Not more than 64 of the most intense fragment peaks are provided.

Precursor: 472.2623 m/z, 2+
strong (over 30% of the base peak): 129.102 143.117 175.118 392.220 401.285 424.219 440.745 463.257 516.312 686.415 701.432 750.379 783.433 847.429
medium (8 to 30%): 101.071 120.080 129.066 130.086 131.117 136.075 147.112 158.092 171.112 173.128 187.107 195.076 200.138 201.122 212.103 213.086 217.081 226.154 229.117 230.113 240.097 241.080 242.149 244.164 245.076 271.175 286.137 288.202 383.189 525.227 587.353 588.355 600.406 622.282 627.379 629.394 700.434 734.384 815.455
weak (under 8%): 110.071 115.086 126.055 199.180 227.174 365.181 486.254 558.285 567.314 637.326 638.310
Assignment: QEGLDLIR (prob. 0.99)
Mods: none
Calculated mass: 942.5134 Da
Mass error: -3.6 ppm
Backbone bonds with an ion: 7 of 7
Source protein: MarR family transcriptional regulator (ERS013200_00824, A0A655XTW5)
Residues: 70-77
Protein's organism: Vibrio cholerae
Measured neutral mass: 942.510 Da
Ions assigned: 175.12 = y1 | 288.20 = y2 | 401.29 = y3 | 516.31 = y4 | 629.39 = y5 | 686.42 = y6 | 815.46 = y7 | 158.09 = y1-NH3 | 271.18 = y2-NH3 | 240.10 = b2-H2O | 241.08 = b2-NH3 | 525.23 = b5-H2O | 638.31 = b6-H2O | 101.07 = a1 | 230.11 = a2 | 463.26 = p-H2O^2+ | 286.14 = internal GLD

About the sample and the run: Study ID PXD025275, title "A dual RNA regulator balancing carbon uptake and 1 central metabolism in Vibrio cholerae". Taxonomy: Vibrio cholerae O1 biovar El Tor str. N16961. Sample conditions: material: cell lysate immunoprecipitate; genotype: wild type with empty vector control; treatment: anti-FLAG pull-down; medium: LB; time: mid-log phase. Digestion protease: trypsin. These are HCD spectra acquired on Q Exactive Plus.